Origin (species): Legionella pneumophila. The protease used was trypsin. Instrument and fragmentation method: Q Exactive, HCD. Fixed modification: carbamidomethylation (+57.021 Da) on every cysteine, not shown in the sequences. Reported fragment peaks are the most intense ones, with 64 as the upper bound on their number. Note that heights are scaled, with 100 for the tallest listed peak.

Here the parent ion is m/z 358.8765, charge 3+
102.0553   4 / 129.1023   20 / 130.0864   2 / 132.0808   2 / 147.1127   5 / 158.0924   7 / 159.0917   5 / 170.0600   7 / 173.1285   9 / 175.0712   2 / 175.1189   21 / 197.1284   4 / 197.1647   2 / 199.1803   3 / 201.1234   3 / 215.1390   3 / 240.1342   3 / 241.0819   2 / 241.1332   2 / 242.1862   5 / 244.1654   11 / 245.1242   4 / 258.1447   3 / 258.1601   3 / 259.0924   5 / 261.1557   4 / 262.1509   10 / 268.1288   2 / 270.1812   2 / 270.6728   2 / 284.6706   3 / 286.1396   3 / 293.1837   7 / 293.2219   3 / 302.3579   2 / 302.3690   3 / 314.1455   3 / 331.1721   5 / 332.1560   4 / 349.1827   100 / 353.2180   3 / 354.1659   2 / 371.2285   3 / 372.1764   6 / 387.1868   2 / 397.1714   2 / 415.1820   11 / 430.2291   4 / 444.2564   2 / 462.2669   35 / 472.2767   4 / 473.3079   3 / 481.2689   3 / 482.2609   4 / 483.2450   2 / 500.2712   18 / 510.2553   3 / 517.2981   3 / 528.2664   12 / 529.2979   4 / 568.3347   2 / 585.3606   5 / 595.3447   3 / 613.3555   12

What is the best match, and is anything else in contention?
IKEEIISSR
Confidence: 0.99

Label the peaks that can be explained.
175.1189: y(1), 262.1509: y(2), 349.1827: y(3), 462.2669: y(4), 481.2689: y(8)^2+, 242.1862: b(2), 371.2285: b(3), 500.2712: b(4), 613.3555: b(5), 158.0924: y(1)-NH3, 245.1242: y(2)-NH3, 331.1721: y(3)-H2O, 332.1560: y(3)-NH3, 444.2564: y(4)-H2O, 353.2180: b(3)-H2O, 482.2609: b(4)-H2O, 483.2450: b(4)-NH3, 595.3447: b(5)-H2O, 472.2767: a(4), 585.3606: a(5), 173.1285: internal IS-CO, 175.0712: internal SS, 201.1234: internal IS, 240.1342: internal KE-H2O, 241.0819: internal EE-H2O, 258.1447: internal KE, 259.0924: internal EE, 354.1659: internal EEI-H2O, 372.1764: internal EEI, 387.1868: internal KEE, 102.0553: Imm-E